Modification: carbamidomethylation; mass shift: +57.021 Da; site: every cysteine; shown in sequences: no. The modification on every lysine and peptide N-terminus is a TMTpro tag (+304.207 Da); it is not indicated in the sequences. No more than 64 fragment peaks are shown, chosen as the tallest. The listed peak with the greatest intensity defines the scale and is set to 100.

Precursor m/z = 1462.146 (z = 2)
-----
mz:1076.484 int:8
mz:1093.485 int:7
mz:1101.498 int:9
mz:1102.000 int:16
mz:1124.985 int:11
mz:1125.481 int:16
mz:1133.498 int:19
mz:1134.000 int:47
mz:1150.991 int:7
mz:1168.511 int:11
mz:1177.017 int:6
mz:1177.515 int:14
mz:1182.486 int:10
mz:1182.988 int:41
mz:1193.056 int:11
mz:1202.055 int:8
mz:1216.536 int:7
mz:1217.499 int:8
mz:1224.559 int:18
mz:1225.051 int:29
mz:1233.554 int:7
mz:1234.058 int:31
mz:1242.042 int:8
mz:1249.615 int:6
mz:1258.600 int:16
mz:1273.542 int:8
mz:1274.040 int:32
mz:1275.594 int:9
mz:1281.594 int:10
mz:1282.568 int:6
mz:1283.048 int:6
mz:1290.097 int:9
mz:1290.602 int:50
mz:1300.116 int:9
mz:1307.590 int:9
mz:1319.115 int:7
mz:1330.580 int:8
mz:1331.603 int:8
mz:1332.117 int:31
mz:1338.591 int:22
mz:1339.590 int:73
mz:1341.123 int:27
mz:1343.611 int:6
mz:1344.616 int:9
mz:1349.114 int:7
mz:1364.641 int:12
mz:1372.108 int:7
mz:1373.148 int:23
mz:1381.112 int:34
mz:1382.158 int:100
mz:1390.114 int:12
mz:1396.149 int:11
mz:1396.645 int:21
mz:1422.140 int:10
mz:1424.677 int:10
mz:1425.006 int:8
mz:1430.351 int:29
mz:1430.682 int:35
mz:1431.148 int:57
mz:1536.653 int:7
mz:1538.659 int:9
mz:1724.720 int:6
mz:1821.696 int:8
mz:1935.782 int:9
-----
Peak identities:
| m/z | ion |
|---|---|
| 1338.591 | b8 |
| 1536.653 | b10-18 |
| 1133.498 | b17-17(2+) |
| 1273.542 | b19-17(2+) |
| 1134.000 | b17-17(2+)+i |
Candidates:
- M[Oxidation]RNEENEDSEGELTNVDS[Phospho]IITQ - speculative
- M[Oxidation]RNEENEDSEGELTNVDSIIT[Phospho]Q - speculative
- M[Oxidation]RNEENEDSEGELT[Phospho]NVDSIITQ - speculative
- M[Oxidation]RNEENEDS[Phospho]EGELTNVDSIITQ - speculative
Neutral mass: 2922.277 Da

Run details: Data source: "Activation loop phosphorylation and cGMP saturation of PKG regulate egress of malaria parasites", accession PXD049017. The sample was taken from Plasmodium falciparum 3D7. The sample: strain: 3D7; material: schizonts; treatment: compound 2 for 2 h then washout for 15 min; extract: phosphopeptides (SMOAC TiO2 and Fe-NTA), high pH reversed-phase fraction; tmt mix: PKG-GFP control, pkg T695A and pkg T695E lines (rapamycin treated), 3 biological x 2 technical replicates; fraction: 4. Proteins were proteolysed with trypsin. Instrument and fragmentation method: Orbitrap Eclipse, CID.